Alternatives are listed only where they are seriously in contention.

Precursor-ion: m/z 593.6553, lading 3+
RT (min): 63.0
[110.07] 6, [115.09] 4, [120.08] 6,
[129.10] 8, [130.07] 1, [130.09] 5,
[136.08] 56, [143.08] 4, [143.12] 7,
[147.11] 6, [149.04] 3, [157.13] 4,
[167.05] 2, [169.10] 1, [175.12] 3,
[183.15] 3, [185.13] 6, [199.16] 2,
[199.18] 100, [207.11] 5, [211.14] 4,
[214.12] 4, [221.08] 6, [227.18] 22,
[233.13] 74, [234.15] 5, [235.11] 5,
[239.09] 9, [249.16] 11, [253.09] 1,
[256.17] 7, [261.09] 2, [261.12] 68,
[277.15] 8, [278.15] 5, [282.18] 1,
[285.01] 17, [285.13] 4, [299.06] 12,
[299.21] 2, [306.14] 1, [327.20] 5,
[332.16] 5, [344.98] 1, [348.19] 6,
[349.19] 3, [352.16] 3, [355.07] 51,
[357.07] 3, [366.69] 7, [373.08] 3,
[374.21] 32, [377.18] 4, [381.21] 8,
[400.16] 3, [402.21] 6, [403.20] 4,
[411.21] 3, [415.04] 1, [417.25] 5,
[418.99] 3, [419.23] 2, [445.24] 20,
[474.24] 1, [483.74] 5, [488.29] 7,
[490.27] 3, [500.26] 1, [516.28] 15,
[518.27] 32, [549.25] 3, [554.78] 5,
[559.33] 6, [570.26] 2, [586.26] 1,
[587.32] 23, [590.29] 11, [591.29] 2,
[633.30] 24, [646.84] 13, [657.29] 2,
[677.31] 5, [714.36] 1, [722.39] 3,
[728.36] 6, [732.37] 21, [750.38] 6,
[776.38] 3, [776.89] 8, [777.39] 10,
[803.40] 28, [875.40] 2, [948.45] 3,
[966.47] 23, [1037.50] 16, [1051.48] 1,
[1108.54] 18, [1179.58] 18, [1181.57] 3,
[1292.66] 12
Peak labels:
147.11 → y1
234.15 → y2
381.21 → y3
518.27 → y4
633.30 → y5
732.37 → y6
366.69 → y6 2+
803.40 → y7
402.21 → y7 2+
966.47 → y8
483.74 → y8 2+
1037.50 → y9
1108.54 → y10
554.78 → y10 2+
1179.58 → y11
590.29 → y11 2+
1292.66 → y12
646.84 → y12 2+
728.36 → y13 2+
776.89 → y14 2+
227.18 → b2
129.10 → y1-H2O
130.09 → y1-NH3
500.26 → y4-H2O
714.36 → y6-H2O
948.45 → y8-H2O
199.18 → a2
115.09 → int(AA-CO)
143.08 → int(AA)
157.13 → int(LA-CO)
183.15 → int(LP-CO)
185.13 → int(LA)
207.11 → int(AY-CO)
211.14 → int(LP)
214.12 → int(AAA)
233.13 → int(PY-CO)
235.11 → int(AY)
249.16 → int(YL-CO)
253.09 → int(DH)
256.17 → int(LAA)
261.12 → int(PY)
277.15 → int(YL)
285.13 → int(HF)
306.14 → int(AAY)
327.20 → int(LAAA)
348.19 → int(YLA)
352.16 → int(VDH)
374.21 → int(LPY)
377.18 → int(AAAY)
400.16 → int(DHF)
419.23 → int(YLAA)
445.24 → int(PYLA)
516.28 → int(PYLAA)
587.32 → int(PYLAAA)
110.07 → imm(H)
120.08 → imm(F)
136.08 → imm(Y)
777.39 → y14 2+ M+1
Assignment: LLPYLAAAYAVDHFSK
Match probability: 0.99
Alternatives: nothing close
Calculated mass: 1777.9403 Da; Mass error: +2.1 ppm; Explained intensity: 80%; Cleavages seen: 14 of 15; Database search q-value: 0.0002; Protein match: Acyl-coenzyme A oxidase (ACOX3, A0ABI7Z2U2); Organism: Felis catus; Observed mass: 1777.944 Da

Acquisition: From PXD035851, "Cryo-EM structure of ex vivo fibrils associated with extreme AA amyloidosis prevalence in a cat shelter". Material from Felis catus was analysed. Kidney amyloid fibrils extracted by collagenase digestion, Tris-EDTA homogenisation and water extraction; urea/DTT solubilised, alkylated, trypsin digested, C18 cleanup; nanoLC C18 70 min gradient, Q Exactive positive mode, top-10 HCD DDA. Experimental condition: strain: domestic short hair; material: kidney; health: AA amyloidosis with renal failure; setting: animal shelter. Proteolysis: trypsin. The spectra come from Q Exactive, and fragmentation was by HCD.